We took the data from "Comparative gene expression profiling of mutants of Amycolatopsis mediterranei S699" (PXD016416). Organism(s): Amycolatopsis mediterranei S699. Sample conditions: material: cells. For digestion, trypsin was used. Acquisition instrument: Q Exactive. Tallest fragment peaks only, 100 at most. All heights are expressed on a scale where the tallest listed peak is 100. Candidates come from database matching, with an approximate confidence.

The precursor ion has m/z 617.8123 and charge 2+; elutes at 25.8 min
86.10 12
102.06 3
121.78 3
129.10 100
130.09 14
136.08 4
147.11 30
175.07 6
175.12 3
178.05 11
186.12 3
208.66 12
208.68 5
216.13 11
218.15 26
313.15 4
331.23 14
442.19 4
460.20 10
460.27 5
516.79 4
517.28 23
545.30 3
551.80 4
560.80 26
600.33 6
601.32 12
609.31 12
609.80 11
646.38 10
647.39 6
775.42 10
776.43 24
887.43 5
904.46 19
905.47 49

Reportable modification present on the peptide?
None.

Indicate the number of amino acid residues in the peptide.
11 residues in total.

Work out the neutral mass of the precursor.
Applying (m/z − 1.00728) × 2 yields 1233.610 Da.

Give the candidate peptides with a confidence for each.
DSKEESVELAK [99%]

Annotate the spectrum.
immonium L/I: 86.10
immonium E: 102.06
y1-H2O: 129.10
y1-NH3: 130.09
y1: 147.11
a2: 175.07
y2: 218.15
b3-H2O: 313.15
y3: 331.23
b4-H2O: 442.19
b4: 460.20
y4: 460.27
y9(2+): 516.79
y10-NH3(2+): 551.80
precursor-NH3(2+): 609.31
y6: 646.38
y7: 775.42
y8-NH3: 887.43
y8: 904.46

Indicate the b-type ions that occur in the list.
b4.

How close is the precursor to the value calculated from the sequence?
The calculated value is m/z 617.8117, and the resulting error is +1.0 ppm.

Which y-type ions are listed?
y1, y2, y3, y4, y6, y7, y8 and y9.

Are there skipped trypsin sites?
The chain stayed uncut after K3, which makes 1.